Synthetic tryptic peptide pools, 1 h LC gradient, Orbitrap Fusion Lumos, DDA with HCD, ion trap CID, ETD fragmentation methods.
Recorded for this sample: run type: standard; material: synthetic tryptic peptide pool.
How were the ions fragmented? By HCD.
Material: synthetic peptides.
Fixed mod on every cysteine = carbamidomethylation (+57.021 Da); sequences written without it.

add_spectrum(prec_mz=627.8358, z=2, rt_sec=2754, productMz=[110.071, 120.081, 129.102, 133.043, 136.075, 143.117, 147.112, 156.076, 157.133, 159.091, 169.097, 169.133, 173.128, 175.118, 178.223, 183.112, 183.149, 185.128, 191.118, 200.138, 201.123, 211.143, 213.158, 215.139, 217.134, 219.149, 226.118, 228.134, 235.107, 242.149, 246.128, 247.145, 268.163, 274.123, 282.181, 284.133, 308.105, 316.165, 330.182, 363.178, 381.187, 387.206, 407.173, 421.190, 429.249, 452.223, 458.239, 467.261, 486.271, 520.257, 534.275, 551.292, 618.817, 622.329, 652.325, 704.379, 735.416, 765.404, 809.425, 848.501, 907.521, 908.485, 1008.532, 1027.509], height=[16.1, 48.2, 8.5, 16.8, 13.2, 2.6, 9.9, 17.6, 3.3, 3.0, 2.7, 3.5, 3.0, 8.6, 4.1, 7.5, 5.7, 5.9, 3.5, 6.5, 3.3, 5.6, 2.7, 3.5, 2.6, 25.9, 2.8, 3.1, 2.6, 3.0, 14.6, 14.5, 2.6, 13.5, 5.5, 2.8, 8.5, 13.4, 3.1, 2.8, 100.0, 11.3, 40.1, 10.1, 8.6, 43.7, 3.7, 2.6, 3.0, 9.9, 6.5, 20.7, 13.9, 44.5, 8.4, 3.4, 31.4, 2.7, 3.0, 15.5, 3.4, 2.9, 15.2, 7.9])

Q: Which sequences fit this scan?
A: VFCLLAVAPGAH
Est. probability: 99%

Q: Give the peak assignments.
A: y1 156.076, y3 284.133, y4 381.187, y5 452.223, y6 551.292, y7 622.329, y8 735.416, y9 848.501, y10 1008.532, b2 247.145, b3 407.173, b4 520.257, b6 704.379, y4-H2O 363.178, a2 219.149, int LA-CO 157.133, int AP 169.097, int LA 185.128, int APG 226.118, int AVA 242.149, int CL-CO 246.128, int VAP 268.163, int CL 274.123, int FC 308.105, int CLL 387.206, int FCL 421.190, int CLLA 458.239, int FCLL 534.275, immonium H 110.071, immonium F 120.081, immonium C(cam) 133.043

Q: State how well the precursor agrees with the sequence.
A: Calc. m/z 627.8368, error -1.6 ppm.